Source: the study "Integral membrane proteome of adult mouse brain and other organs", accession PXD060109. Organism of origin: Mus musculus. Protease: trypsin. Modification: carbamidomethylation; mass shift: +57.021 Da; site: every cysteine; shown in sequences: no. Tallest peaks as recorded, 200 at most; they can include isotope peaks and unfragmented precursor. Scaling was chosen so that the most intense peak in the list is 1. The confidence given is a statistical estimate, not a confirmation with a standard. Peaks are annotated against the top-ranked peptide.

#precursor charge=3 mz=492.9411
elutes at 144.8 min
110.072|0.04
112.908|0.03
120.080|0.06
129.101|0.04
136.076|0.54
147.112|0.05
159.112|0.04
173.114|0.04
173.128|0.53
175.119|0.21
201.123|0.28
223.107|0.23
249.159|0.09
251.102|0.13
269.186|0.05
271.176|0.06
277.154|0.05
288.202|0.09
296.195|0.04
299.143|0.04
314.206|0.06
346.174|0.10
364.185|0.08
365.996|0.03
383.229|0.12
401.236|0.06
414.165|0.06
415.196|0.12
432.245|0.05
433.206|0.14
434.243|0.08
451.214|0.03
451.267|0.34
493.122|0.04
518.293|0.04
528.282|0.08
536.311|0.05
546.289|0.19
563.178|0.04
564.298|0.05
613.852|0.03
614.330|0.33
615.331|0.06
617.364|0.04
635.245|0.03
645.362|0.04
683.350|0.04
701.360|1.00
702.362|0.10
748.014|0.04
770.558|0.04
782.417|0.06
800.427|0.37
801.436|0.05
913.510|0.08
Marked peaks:
y1 +R: 175.119
y2 +L: 288.202
y3 +Y: 451.267
y4 +Y: 614.330
y5 +S: 701.360
y6 +V: 800.427
y7 +I: 913.510
b2 +SL: 201.123
b3 +L: 314.206
b4 +S: 401.236
b5 +Y: 564.298
y2-NH3: 271.176
y3-NH3: 434.243
y5-H2O: 683.350
y6-H2O: 782.417
b3-H2O: 296.195
b4-H2O: 383.229
b5-H2O: 546.289
a2: 173.128
internal SY-CO: 223.107
internal YI-CO: 249.159
internal SY: 251.102
internal YI: 277.154
internal LSY-H2O: 346.174
internal LSY: 364.185
internal SYY: 414.165
Imm-Y: 136.076
y4 isotope: 615.331
y5 isotope: 702.362
y6 isotope: 801.436
ID: SLLSYIVSYYLR (confident)
Chemical formula: C71H109N15O19
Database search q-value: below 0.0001
Organism: Mus musculus
Stretches of unproven order: S1-L2